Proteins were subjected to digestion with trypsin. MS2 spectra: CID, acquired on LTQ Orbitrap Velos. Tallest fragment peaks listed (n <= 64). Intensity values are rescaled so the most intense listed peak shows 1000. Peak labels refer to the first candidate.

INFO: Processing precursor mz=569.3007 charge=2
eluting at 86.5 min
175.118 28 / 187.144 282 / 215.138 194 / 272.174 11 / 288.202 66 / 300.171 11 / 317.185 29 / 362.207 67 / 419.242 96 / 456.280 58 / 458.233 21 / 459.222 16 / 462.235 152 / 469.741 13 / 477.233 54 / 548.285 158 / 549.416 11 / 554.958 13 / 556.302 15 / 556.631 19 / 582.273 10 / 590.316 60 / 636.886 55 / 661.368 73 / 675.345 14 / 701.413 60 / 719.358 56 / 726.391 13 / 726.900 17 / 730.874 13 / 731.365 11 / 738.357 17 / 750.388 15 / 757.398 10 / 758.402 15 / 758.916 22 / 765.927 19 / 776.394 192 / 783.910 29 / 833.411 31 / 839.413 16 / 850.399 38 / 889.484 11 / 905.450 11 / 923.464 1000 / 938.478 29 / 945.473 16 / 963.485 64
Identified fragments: 175.118 is y1 | 187.144 is a2 | 215.138 is b2 | 288.202 is y2 | 362.207 is b3 | 419.242 is y3 | 459.222 is b4-H2O | 462.235 is y7++ | 477.233 is b4 | 548.285 is y4 | 590.316 is b5 | 661.368 is y5 | 719.358 is b6 | 776.394 is y6 | 850.399 is b7 | 905.450 is y7-H2O | 923.464 is y7 | 945.473 is b8-H2O | 963.485 is b8
Candidate sequences:
1. TLFDLEMIR	99%
Elemental formula: C51H84N12O15S
Monoisotopic mass: 1136.5900 Da
Precursor error: -2.8 ppm
Bonds covered: 7 of 8
Precursor neutral mass: 1136.587 Da